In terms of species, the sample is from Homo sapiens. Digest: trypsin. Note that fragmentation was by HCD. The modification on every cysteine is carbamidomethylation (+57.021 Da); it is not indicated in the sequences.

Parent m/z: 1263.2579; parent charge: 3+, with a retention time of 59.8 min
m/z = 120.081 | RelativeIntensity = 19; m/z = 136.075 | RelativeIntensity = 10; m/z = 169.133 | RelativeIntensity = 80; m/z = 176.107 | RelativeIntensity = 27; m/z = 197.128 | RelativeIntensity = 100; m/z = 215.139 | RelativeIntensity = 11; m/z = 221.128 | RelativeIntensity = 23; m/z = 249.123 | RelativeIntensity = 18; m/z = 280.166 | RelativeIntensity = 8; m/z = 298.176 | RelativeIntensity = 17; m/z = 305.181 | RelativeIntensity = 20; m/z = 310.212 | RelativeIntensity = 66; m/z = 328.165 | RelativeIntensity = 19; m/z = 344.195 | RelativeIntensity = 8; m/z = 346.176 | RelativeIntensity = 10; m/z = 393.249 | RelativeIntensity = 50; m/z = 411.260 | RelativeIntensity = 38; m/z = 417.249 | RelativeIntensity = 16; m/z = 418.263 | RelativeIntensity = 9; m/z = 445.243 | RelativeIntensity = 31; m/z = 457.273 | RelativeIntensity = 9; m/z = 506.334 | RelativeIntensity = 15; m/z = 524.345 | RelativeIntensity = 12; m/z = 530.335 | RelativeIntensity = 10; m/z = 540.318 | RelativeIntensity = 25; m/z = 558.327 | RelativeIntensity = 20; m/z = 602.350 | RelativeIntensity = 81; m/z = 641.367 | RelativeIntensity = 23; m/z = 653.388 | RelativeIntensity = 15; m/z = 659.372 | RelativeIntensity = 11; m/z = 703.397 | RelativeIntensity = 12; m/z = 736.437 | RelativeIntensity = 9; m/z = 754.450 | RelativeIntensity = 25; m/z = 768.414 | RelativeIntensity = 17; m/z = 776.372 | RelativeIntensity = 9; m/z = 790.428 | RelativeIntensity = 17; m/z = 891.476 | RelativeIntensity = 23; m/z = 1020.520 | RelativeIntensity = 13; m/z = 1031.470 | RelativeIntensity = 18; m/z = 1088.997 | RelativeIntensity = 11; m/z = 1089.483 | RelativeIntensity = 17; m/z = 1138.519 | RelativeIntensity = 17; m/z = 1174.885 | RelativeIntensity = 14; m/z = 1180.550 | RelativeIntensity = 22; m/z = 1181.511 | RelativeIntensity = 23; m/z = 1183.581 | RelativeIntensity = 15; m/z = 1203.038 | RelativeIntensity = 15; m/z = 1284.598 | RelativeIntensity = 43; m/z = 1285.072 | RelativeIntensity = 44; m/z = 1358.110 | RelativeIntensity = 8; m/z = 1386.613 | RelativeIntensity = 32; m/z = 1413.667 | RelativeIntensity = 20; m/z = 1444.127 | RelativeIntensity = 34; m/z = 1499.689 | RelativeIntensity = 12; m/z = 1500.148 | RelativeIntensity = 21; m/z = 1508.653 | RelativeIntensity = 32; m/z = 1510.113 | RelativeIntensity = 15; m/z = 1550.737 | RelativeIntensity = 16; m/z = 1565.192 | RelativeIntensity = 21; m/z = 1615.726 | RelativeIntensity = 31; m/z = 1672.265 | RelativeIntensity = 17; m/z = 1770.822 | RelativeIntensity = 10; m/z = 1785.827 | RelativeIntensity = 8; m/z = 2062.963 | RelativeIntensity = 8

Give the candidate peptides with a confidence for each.
* FTPVLTLEDGFYEVDYNSFHETYETSTPSLSAK (confidence 99%)

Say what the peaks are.
imm(F) = 120.081; imm(Y) = 136.075; internal PV-28 = 169.133; internal PV = 197.128; internal LT = 215.139; a2 = 221.128; b2 = 249.123; internal TPV-18 = 280.166; internal TPV = 298.176; y3 = 305.181; internal PVL = 310.212; b3-18 = 328.165; b3 = 346.176; internal TPVL = 411.260; a4 = 417.249; y4 = 418.263; b4 = 445.243; internal PVLTL = 524.345; a5 = 530.335; b5-18 = 540.318; b5 = 558.327; y6 = 602.350; b6-18 = 641.367; internal PVLTLE = 653.388; b6 = 659.372; y7 = 703.397; b7-18 = 754.450; y8 = 790.428; y9 = 891.476; y10 = 1020.520; y18^2 = 1031.470; y19^2 = 1088.997; y20^2 = 1138.519; y31^3 = 1180.550; y11 = 1183.581; y21^2 = 1203.038; y23^2 = 1358.110; y24^2 = 1386.613; y13 = 1413.667; y25^2 = 1444.127; y26-17^2 = 1500.148; y26^2 = 1508.653; y14 = 1550.737; y27^2 = 1565.192; y28^2 = 1615.726; y29^2 = 1672.265